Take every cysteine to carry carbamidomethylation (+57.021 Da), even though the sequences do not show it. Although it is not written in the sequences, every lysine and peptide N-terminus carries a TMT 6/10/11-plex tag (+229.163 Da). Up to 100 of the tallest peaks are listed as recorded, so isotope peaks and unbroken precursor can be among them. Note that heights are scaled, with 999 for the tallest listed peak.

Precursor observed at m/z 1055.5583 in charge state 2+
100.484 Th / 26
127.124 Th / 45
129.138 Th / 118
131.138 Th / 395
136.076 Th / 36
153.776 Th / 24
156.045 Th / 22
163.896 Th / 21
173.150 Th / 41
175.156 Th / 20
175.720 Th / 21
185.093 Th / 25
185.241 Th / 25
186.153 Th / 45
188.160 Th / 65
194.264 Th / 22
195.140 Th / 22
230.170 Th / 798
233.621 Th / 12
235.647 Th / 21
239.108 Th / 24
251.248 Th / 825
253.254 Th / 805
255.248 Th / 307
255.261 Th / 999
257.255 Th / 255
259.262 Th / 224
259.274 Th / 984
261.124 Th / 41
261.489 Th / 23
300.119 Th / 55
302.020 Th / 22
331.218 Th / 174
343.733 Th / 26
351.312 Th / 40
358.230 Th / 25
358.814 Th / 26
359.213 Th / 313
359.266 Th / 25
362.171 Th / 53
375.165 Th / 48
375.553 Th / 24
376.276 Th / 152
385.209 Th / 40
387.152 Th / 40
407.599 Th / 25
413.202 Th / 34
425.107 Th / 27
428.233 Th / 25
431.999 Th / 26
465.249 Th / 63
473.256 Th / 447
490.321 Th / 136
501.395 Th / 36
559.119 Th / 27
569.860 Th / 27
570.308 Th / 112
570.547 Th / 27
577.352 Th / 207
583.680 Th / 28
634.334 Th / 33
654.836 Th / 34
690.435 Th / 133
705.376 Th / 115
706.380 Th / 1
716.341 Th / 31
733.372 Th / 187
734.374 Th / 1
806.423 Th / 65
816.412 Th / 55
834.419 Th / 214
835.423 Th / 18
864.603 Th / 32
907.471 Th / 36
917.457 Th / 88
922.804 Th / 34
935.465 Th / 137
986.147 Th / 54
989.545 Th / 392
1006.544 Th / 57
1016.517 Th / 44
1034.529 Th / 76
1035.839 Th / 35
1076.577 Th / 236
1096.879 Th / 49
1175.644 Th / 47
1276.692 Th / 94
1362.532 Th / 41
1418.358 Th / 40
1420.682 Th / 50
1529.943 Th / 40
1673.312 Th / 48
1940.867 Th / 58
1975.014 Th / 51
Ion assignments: 376.276: y1 +K, 490.321: y2 +N, 577.352: y3 +S, 690.435: y4 +I, 989.545: y7 +PSD, 1076.577: y8 +S, 1175.644: y9 +V, 1276.692: y10 +T, 359.213: b1 +E, 473.256: b2 +N, 570.308: b3 +P, 733.372: b4 +Y, 834.419: b5 +T, 935.465: b6 +T, 1034.529: b7 +V, 1420.682: b11, 716.341: b4-17, 816.412: b5-18, 917.457: b6-18, 1016.517: b7-18, 331.218: a1, 705.376: a4, 806.423: a5, 907.471: a6, 1006.544: a7, 300.119: int(PSD), 362.171: int(PYT), 375.165: int(NPY), 385.209: int(TVSP), 387.152: int(SPSD), 413.202: int(PSDI), 136.076: Y immonium, 230.170: intact tag, 127.124: reporter, 129.138: reporter, 131.138: reporter, 706.380: a4 isotope, 734.374: b4 isotope, 835.423: b5 isotope
First choice: ENPYTTVSPSDISNK (99%)
Elemental formula: C86[13C]8H150N20[15N]2O32; Precursor mass error: +1.2 ppm; Share of listed intensity explained: 47%; Cleavages seen: 12 of 14; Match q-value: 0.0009; Protein's organism: Mytilus galloprovincialis; Precursor neutral mass: 2109.102 Da

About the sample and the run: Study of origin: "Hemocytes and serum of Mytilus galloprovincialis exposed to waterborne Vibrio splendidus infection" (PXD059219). The biological material was derived from Mytilus galloprovincialis. Experimental condition: run type: fraction series; material: hemocytes; tmt mix: 5 control and 5 Vibrio splendidus infected pools; fraction: high pH fraction 4. The digest was prepared with trypsin. Analysis was carried out on LTQ Orbitrap Elite.